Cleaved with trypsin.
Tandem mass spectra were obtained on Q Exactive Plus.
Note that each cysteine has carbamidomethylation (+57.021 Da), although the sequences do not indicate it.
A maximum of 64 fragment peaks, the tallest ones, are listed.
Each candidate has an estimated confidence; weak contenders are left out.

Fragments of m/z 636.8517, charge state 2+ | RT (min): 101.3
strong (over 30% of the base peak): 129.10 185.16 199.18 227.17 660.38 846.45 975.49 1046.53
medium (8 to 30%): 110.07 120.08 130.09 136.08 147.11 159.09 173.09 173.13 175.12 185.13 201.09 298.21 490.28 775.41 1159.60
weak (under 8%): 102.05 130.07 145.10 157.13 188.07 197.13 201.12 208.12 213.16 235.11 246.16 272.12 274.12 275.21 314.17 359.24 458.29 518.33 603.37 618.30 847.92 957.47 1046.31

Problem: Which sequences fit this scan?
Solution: ILAEADGIMIAR
Assignment confidence: 99%
Could also be: nothing close

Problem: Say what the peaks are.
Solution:
102.05  imm E
157.13  internal LA-CO
173.09  internal AE-CO
175.12  y1
185.13  internal LA
199.18  a2
201.09  internal AE
227.17  b2
246.16  y2
272.12  internal AEA
298.21  b3
314.17  internal LAE
359.24  y3
490.28  y4
603.37  y5
660.38  y6
775.41  y7
846.45  y8
975.49  y9
1046.53  y10
1159.60  y11

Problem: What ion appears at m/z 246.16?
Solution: Ion y2 is the peak at m/z 246.16: the last 2 residues (AR), charge 1+.

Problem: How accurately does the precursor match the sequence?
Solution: Error in ppm: -1.5 (calculated m/z 636.8527).